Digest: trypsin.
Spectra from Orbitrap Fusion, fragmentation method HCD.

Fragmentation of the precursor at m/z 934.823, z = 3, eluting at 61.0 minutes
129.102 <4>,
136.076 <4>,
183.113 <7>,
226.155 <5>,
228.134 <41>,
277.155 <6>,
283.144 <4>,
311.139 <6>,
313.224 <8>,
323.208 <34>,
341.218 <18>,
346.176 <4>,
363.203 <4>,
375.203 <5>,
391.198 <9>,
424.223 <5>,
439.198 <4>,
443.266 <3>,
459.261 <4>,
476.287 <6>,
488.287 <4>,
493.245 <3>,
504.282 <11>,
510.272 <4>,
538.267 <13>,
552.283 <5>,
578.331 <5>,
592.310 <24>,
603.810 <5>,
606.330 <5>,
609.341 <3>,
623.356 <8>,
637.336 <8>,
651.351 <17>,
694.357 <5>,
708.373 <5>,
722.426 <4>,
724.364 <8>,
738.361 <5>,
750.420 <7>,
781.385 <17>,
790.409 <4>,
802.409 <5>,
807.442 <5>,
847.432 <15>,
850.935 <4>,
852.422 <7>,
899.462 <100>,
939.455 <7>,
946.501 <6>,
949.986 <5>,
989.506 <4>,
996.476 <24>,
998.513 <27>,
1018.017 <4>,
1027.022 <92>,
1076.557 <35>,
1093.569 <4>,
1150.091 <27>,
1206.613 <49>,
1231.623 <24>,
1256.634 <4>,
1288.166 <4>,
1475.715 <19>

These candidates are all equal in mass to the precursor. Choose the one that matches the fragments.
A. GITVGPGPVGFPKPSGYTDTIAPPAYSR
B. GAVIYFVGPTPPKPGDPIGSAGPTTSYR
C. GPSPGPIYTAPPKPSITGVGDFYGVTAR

Pick B, GAVIYFVGPTPPKPGDPIGSAGPTTSYR. Matched b and y ions by option: 0 for A, 26 for B and 2 for C.

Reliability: 0.99
Assignments:
imm. Y	136.08
int(PK)	226.16
b3	228.13
int(IY)	277.16
int(YF-CO)	283.14
int(YF)	311.14
a4	313.22
b4-H2O	323.21
b4	341.22
y7++	391.20
int(IYF)	424.22
a5	476.29
b5	504.28
int(PPKPGD)	592.31
y12++	603.81
a6	623.36
b6	651.35
a7	722.43
y6	724.36
y15++	738.36
b7	750.42
y7	781.39
b16-NH3++	790.41
y16++	802.41
b8	807.44
y17++	850.94
y8	852.42
y18++	899.46
y9	939.46
y19++	949.99
y20-H2O++	989.51
y10	996.48
y20++	998.51
y21-H2O++	1018.02
y21++	1027.02
y22++	1076.56
y23++	1150.09
y12	1206.61
y24++	1231.62
y25++	1288.17
y15	1475.72